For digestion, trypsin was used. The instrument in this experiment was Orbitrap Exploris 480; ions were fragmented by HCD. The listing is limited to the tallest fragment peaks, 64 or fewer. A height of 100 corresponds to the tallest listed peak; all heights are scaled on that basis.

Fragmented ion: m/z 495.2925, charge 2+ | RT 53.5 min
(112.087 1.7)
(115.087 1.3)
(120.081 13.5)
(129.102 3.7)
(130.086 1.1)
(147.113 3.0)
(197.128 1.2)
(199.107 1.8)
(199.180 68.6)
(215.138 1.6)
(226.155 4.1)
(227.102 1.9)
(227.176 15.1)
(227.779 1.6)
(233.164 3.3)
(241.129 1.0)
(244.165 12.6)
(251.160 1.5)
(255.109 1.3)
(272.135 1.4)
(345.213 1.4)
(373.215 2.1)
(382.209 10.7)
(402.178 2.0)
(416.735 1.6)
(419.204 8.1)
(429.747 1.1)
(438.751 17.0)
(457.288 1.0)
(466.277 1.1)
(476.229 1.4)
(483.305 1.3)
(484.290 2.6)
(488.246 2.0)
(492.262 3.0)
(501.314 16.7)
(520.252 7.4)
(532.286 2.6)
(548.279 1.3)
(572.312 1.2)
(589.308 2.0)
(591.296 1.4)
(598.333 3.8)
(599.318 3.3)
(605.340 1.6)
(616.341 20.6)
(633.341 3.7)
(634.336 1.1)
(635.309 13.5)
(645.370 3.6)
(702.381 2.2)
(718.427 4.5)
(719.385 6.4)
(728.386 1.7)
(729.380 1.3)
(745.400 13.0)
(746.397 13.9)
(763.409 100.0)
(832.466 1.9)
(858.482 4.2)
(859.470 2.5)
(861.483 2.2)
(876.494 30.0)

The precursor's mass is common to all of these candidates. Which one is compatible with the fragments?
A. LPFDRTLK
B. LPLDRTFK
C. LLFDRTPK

C. Number of matched b and y ions: 3 for A, 3 for B and 12 for C.

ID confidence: almost certain
Fragment ions:
147.113,y1
244.165,y2
345.213,y3
501.314,y4
251.160,y4(2+)
616.341,y5
763.409,y6
382.209,y6(2+)
876.494,y7
438.751,y7(2+)
227.176,b2
645.370,b5
129.102,y1-18
130.086,y1-17
226.155,y2-18
483.305,y4-18
484.290,y4-17
598.333,y5-18
599.318,y5-17
745.400,y6-18
858.482,y7-18
859.470,y7-17
429.747,y7-18(2+)
199.180,a2
199.107,int TP
272.135,int DR
419.204,int FDR
520.252,int FDRT
532.286,int LFDR
112.087,imm R-17
120.081,imm F